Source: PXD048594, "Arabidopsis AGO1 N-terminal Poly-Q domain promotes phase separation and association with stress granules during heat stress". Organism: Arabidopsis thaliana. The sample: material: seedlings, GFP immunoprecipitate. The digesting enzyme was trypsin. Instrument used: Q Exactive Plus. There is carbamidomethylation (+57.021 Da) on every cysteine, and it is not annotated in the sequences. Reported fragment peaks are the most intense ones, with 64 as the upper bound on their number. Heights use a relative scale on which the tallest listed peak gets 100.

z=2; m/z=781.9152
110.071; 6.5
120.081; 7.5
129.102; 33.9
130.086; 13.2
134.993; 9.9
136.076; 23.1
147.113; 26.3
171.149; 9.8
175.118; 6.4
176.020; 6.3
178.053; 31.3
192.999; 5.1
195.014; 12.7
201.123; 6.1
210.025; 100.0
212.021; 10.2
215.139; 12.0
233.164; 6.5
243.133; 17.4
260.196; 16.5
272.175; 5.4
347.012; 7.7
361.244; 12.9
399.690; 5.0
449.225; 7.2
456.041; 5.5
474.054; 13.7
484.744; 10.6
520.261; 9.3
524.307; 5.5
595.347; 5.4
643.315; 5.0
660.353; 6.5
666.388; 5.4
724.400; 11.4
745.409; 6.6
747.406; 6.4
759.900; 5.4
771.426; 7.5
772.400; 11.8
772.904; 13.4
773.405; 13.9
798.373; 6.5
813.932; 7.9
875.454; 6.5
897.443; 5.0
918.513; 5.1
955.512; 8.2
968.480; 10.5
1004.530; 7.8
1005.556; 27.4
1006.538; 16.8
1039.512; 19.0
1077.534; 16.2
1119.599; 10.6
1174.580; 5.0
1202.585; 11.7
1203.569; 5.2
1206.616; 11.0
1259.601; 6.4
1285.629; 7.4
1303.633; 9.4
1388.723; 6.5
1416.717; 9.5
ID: DRATPEQVAAYTLK - 0.99
Modifications: none | Matched intensity: 43% | Backbone bonds with an ion: 9 of 13 | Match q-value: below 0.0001
Ions assigned: y(1)-H2O 129.102; y(1) 147.113; imm. Y 136.076; b(10) 1039.512; y(2) 260.196; precursor-NH3++ 773.405; precursor-H2O++ 772.904; y(1)-NH3 130.086; y(3) 361.244; b(11) 1202.585; y(13)++ 724.400; b(9)++ 484.744; y(10) 1119.599; b(9) 968.480; b(13) 1416.717; b(12) 1303.633; b(10)++ 520.261; y(9)-H2O 1004.530; b(12)-H2O 1285.629; b(8)++ 449.225; a(13) 1388.723; b(7) 798.373; y(4) 524.307; y(6) 666.388; y(5) 595.347; b(8) 897.443; b(7)++ 399.690; b(12)-H2O++ 643.315; a(11) 1174.580